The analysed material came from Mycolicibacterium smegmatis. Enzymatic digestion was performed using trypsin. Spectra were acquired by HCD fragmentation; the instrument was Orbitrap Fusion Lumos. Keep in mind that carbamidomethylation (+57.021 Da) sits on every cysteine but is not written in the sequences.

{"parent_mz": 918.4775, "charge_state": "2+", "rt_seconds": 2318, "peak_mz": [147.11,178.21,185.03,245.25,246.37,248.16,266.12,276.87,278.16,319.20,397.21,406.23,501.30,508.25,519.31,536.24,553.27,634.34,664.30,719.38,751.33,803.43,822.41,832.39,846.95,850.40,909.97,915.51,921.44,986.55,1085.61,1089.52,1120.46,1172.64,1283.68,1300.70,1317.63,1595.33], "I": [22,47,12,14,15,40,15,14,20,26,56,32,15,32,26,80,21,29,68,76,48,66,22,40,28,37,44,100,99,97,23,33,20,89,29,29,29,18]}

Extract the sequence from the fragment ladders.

Charge 2+ and m/z 918.4775 put the neutral mass of the precursor at 1834.940 Da.

From the C-terminus, the y series, with water plus one proton (19.018) as its origin:
y1 147.11: +128.09 = K
y2 248.16: +101.05 = T
y3 319.20: +71.04 = A
y4 406.23: +87.03 = S
y5 519.31: +113.08 = L/I
y6 634.34: +115.03 = D
y 915.51: +281.17 = a stretch of undetermined residues
y 986.55: +71.04 = A
y 1085.61: +99.06 = V
y 1172.64: +87.03 = S
y 1300.70: +128.06 = Q
Beyond the last y ion, up to the whole peptide (MH+): 535.25 = a stretch of undetermined residues

b ions, from the N-terminus, starting at a proton (1.007):
b 536.24: +535.23 = a stretch of undetermined residues
b 664.30: +128.06 = Q
b 751.33: +87.03 = S
b 850.40: +99.07 = V
b 921.44: +71.04 = A
b 1089.52: +168.08 = maybe A + P; order not shown
b 1317.63: +228.11 = maybe D + L/I, or E + V, or M + P; order not shown

Across the two ladders, b 1089.52 to the complement of y 634.34: 113.09 = L/I

Result: <535.23>QSVA<168.08>LDLSATK, incomplete where a mass is shown. I and L are not distinguished.

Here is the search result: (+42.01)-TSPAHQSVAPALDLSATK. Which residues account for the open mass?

535.23: (+42.01)-TSPAH, 535.239 by calculation
168.08: PA, 168.090 by calculation
Calculated mass 1834.942 Da; observed 1834.940 Da.

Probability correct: 99%
Peak annotations: 147.11 y1, 248.16 y2, 266.12 int HQ, 319.20 y3, 397.21 int PALD, 406.23 y4, 501.30 y5-H2O, 508.25 a5, 519.31 y5, 536.24 b5, 634.34 y6, 664.30 b6, 719.38 y14++, 751.33 b7, 803.43 y16++, 822.41 a8, 832.39 b8-H2O, 846.95 y17++, 850.40 b8, 915.51 y9, 921.44 b9, 986.55 y10, 1085.61 y11, 1089.52 b11, 1172.64 y12, 1283.68 y13-NH3, 1300.70 y13, 1317.63 b13